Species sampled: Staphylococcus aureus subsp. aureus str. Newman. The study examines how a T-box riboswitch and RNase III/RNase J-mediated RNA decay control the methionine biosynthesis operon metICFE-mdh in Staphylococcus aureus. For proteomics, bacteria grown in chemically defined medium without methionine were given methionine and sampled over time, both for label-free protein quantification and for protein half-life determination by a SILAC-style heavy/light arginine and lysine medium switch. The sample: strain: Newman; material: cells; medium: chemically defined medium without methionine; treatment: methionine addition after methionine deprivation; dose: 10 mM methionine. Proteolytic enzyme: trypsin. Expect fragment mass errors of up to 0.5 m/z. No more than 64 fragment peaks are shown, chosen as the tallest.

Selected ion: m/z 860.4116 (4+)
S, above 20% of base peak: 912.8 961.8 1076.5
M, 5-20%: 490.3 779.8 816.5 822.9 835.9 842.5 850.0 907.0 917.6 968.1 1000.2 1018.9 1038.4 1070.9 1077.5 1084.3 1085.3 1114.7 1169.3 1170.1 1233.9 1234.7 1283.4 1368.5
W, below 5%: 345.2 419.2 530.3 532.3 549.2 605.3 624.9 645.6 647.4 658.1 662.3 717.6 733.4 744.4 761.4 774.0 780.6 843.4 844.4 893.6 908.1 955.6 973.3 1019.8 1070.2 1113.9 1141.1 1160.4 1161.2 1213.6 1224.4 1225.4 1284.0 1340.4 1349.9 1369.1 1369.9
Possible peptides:
- VLNDDFGLVEGLMTTIHAYTGDQNTQDAPHR[Label:13C(6)15N(4)] - 99%
Modified residues: a heavy SILAC label on R31; Calculated mass: 3437.6186 Da; Backbone bonds with an ion: 18 of 30; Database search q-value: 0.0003
Fragment ions:
419.2 → y3
490.3 → y4
605.3 → y5
624.9 → y11++
733.4 → y6
744.4 → b7-NH3
761.4 → b7
779.8 → y21+++
816.5 → y7-H2O
822.9 → y22+++
912.8 → y25+++
917.6 → y16++
961.8 → y26+++
968.1 → y17++
1000.2 → y27+++
1018.9 → y18++
1038.4 → y28+++
1076.5 → y9
1077.5 → y9 M+1
1084.3 → y19++
1169.3 → y21++
1233.9 → y22++
1283.4 → y23++